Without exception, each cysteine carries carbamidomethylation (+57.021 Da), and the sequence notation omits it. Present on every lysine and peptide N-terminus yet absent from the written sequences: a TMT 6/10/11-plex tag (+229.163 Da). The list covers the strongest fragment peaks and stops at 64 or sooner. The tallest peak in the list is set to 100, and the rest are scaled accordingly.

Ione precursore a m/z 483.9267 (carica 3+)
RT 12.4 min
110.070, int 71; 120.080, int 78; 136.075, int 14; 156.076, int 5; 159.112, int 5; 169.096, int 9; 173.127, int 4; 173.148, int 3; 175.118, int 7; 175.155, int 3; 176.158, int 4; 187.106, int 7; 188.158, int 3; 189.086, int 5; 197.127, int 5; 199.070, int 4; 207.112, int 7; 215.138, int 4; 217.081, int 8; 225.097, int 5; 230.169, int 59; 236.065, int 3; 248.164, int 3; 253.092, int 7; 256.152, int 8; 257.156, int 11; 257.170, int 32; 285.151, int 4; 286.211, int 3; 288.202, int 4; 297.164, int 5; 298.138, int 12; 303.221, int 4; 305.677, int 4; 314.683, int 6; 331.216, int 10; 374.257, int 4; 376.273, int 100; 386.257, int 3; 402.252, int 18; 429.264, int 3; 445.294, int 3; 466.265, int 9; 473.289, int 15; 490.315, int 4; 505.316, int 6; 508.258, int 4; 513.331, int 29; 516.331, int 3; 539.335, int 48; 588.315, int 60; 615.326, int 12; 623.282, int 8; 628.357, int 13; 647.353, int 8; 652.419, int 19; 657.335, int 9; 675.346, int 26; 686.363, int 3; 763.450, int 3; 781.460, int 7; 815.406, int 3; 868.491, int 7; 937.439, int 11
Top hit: TAADSFDHK - 99%
Monoisotopic mass: 1448.7665 Da
Precursor error: -5.7 ppm
Backbone bonds with an ion: 8 of 8
Observed mass: 1448.758 Da
Order not fixed by the main ion series: none
Matched peaks:
376.27	y1 +K
513.33	y2 +H
257.17	y2^2
628.36	y3 +D
314.68	y3^2
331.22	b1 +T
402.25	b2 +A
473.29	b3 +A
588.32	b4 +D
675.35	b5 +S
937.44	b7 +FD
305.68	y3-18^2
657.34	b5-18
303.22	a1
374.26	a2
445.29	a3
647.35	a5
225.10	internal DH-28
253.09	internal DH
110.07	imm(H)
120.08	imm(F)
230.17	intact tag

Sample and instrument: Enzyme used for proteolysis: trypsin. The peptide ions were fragmented by HCD.